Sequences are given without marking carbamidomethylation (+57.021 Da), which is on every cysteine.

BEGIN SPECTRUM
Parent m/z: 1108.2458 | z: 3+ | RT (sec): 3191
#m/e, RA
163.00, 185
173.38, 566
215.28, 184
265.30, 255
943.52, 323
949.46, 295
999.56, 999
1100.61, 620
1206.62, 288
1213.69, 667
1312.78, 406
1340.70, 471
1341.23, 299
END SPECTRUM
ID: VTLDNTPPELAADIM(ox)DQGIVLTGGGALLAGLDR (0.60)
Fragment ions: 949.46 [b9-H2O]; 999.56 [y11]; 1100.61 [y12]; 1213.69 [y13]; 1312.78 [y14]

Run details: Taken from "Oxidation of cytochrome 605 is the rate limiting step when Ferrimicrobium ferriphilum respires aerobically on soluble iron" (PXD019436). Biological source: Ferrimicrobium acidiphilum DSM 19497. Proteins were proteolysed with trypsin. Spectra were acquired by HCD fragmentation; the instrument was Orbitrap Fusion.